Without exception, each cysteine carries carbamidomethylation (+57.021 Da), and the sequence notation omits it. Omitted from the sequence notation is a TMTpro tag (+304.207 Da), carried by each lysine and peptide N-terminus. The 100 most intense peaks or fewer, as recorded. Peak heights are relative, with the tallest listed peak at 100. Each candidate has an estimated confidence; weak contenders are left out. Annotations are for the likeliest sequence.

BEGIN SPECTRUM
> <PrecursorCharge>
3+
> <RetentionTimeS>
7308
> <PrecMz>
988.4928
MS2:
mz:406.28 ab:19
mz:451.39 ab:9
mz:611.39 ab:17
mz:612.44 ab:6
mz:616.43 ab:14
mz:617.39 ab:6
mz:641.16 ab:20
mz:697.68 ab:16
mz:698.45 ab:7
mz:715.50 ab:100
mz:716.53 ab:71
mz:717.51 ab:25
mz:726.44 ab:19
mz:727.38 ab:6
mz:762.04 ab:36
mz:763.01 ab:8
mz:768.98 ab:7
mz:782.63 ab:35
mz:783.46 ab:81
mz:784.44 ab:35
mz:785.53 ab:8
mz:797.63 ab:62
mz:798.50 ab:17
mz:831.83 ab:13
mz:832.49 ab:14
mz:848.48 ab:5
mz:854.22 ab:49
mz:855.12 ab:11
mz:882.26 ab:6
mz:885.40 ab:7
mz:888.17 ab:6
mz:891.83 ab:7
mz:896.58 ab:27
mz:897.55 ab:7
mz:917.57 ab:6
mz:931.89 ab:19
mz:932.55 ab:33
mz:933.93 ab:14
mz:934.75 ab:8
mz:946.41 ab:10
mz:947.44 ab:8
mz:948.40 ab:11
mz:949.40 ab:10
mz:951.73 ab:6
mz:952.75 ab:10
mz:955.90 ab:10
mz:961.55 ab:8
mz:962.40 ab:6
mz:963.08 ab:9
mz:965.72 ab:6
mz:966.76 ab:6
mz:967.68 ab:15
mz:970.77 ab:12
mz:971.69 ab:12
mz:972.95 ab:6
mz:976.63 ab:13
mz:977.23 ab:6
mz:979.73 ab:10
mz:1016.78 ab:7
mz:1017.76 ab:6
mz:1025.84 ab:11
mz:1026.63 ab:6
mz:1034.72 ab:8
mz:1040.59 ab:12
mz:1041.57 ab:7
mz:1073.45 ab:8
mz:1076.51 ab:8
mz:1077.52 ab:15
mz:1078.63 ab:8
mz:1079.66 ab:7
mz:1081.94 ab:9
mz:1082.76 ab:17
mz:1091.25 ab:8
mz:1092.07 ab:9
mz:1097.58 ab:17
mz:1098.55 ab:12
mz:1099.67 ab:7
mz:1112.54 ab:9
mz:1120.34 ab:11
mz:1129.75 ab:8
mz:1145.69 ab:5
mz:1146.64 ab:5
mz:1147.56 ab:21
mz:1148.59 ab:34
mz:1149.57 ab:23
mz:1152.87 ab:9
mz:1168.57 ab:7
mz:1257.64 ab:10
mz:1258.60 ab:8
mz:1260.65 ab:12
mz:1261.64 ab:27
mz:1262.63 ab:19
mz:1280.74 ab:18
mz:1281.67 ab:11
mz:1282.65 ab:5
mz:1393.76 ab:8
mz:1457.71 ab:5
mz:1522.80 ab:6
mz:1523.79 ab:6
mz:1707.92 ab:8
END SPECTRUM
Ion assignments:
* 451.39 = y_1+
* 611.39 = y_2+
* 612.44 = y_2+ isotope
* 726.44 = y_3+
* 727.38 = y_3+ isotope
* 762.04 = b_10++
* 783.46 = y_4+
* 784.44 = y_4+ isotope
* 797.63 = b_11++
* 854.22 = b_12++
* 896.58 = y_5+
* 897.55 = y_5+ isotope
* 933.93 = b_13++
* 1040.59 = y_7+
* 1041.57 = y_7+ isotope
* 1091.25 = b_17++
* 1097.58 = y_8+
* 1098.55 = y_8+ isotope
* 1152.87 = y_18++
* 1257.64 = y_9+
* 1258.60 = y_9+ isotope
* 1280.74 = b_8+
* 1281.67 = b_8+ isotope
* 1393.76 = b_9+
* 1522.80 = b_10+
* 1523.79 = b_10+ isotope
Interpretation: NLQTCMEVLEALCGGSLGDCK
Conf.: 0.99
Alternative assignments: none found
Modified residues: only the fixed ones | Precursor error: +1.6 ppm | Bond coverage: 13 of 20 | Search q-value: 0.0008 | Precursor neutral mass: 2962.457 Da

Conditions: Sample organism: Rattus norvegicus. Sample conditions: material: neurointermediate lobe of pituitary; strain: Sprague Dawley; fraction: 10. The peptides result from digestion with trypsin. Fragment spectra were generated by CID and measured on Orbitrap Fusion Lumos. Low-resolution MS/MS; allow 0.5 m/z on fragment masses.